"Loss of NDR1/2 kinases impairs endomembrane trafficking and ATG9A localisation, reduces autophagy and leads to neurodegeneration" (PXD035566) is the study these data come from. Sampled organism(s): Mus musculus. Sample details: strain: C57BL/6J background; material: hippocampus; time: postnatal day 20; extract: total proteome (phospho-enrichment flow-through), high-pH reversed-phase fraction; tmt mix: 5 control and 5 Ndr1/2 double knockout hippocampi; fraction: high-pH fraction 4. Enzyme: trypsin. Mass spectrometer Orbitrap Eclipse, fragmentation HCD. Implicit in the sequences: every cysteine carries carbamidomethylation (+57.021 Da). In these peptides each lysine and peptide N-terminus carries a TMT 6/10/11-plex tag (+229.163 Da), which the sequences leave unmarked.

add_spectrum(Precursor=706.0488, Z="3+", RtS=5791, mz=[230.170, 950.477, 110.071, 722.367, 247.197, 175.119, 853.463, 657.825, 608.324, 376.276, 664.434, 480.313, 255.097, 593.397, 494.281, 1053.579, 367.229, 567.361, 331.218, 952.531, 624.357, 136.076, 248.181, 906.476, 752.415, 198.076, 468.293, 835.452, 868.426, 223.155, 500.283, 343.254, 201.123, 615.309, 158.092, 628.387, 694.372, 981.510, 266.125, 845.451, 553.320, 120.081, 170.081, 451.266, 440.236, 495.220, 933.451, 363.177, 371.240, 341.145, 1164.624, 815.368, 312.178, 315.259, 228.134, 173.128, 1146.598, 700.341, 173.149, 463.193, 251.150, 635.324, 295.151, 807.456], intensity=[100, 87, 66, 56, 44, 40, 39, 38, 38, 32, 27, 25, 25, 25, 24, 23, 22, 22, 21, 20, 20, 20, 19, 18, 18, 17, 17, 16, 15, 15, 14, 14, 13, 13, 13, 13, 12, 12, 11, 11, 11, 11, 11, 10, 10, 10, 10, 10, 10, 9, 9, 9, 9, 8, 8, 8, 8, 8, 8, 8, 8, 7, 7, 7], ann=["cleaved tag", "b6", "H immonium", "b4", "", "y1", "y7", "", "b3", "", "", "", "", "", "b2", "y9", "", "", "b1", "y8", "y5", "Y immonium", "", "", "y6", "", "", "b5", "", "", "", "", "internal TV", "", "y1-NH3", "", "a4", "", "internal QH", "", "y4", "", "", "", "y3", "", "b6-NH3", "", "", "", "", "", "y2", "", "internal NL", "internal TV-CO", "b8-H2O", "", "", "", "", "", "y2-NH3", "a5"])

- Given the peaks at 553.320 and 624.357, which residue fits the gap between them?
  A residue mass of 71.037, that of alanine (A), matches the observed gap of 71.037.

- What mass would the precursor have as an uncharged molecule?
  From (m/z − 1.00728) × 3 we get 2115.125 Da.

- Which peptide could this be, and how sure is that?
  TYNNLDITVTQALQHR
Assignment confidence: 99%

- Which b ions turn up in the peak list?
  b1, b2, b3, b4, b5 and b6.